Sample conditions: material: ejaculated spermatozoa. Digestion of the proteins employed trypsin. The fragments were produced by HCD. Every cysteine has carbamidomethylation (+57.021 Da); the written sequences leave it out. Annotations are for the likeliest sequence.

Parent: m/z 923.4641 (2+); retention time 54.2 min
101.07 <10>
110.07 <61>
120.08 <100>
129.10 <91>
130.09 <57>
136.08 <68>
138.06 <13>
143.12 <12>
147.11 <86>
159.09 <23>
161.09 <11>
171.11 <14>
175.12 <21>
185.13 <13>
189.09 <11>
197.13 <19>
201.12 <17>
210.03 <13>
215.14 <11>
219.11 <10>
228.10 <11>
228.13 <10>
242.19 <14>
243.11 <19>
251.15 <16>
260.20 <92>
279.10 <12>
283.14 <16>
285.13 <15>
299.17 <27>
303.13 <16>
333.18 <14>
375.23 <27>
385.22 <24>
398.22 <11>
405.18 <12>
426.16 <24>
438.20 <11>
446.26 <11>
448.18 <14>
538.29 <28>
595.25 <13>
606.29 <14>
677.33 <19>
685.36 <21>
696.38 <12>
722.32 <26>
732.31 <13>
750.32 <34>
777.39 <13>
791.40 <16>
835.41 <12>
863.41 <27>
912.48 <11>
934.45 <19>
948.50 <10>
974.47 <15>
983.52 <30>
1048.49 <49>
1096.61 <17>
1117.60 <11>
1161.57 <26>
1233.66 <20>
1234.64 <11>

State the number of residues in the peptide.
16 residues in total.

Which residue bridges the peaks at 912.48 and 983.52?
The two peaks differ by 71.04; this matches alanine (A), residue mass 71.04.

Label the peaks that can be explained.
147.11 [y1 +K], 260.20 [y2 +L], 375.23 [y3 +D], 538.29 [y4 +Y], 685.36 [y5 +F], 912.48 [y7 +NI], 983.52 [y8 +A], 1096.61 [y9 +L], 1233.66 [y10 +H], 189.09 [b2 +TS], 303.13 [b4 +GG], 750.32 [b7 +YFH], 863.41 [b8 +L], 934.45 [b9 +A], 1048.49 [b10 +N], 1161.57 [b11 +I], 129.10 [y1-H2O], 130.09 [y1-NH3], 242.19 [y2-H2O], 228.10 [b3-H2O], 448.18 [b5-H2O], 595.25 [b6-H2O], 732.31 [b7-H2O], 161.09 [a2], 835.41 [a8], 185.13 [internal LA], 228.13 [internal NI], 251.15 [internal HL], 279.10 [internal YD], 285.13 [internal FH], 299.17 [internal LAN], 398.22 [internal FHL], 426.16 [internal FYD], 110.07 [imm H], 120.08 [imm F], 136.08 [imm Y]

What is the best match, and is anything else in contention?
- TSGGYFHLANIFYDLK, very strong, 99%

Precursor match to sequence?
The mass error is +2.1 ppm, as the calculated m/z is 923.4621.

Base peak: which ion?
The m/z 120.08 peak is imm F, meaning the immonium ion of phenylalanine.

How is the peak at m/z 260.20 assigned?
Peak m/z 260.20 -> y2: the last 2 residues (LK), charge 1+.

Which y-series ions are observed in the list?
y1, y2, y3, y4, y5, y7, y8, y9 and y10.